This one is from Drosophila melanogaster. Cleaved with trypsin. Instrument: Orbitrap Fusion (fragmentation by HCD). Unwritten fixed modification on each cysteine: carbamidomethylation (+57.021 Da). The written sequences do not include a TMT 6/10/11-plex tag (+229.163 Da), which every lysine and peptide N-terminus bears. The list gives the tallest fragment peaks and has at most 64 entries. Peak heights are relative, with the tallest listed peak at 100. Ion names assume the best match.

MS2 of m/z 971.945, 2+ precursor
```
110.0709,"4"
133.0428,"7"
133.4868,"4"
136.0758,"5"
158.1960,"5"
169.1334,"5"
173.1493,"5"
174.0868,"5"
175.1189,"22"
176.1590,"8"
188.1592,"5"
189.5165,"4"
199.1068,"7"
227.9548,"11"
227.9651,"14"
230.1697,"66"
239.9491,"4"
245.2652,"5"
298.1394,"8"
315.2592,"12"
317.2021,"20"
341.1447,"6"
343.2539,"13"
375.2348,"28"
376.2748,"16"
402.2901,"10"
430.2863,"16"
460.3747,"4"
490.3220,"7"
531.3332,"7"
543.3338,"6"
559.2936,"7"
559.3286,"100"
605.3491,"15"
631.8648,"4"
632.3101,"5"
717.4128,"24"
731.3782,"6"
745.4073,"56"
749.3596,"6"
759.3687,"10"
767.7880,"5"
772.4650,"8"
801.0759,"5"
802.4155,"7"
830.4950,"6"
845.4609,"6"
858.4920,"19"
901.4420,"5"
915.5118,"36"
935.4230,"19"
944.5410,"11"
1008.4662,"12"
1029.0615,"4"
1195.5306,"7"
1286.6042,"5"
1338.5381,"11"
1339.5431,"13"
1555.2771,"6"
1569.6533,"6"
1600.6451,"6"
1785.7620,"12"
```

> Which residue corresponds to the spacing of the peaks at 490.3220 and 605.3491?
The spacing of 115.0271 matches aspartate (D), whose residue mass is 115.0269.

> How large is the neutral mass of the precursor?
The expression (m/z − 1.00728) × 2 evaluates to 1941.875 Da.

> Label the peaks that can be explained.
ion	m/z
y1+ +R	175.1189
y3+ +LS	375.2348
y6+ +CVD	749.3596
y8+ +GE	935.4230
y11+ +CQD	1338.5381
y13+ +FD	1600.6451
b1+ +L	343.2539
b2+ +F	490.3220
b3+ +D	605.3491
b6+ +CQD	1008.4662
a1+	315.2592
immonium C(cam)	133.0428
cleaved tag	230.1697
y11+ isotope	1339.5431

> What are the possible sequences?
1) LFDCQDGECVDLSR, very strong, 99%

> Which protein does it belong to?
Vitellogenin receptor Yl (yl, P98163), residues 1344 to 1357; it is shared, with other genes numbering 1.

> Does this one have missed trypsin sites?
Zero.

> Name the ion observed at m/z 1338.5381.
It is y11+ at m/z 1338.5381: the last 11 residues (CQDGECVDLSR), charge 1+.

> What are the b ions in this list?
b1, b2, b3 and b6.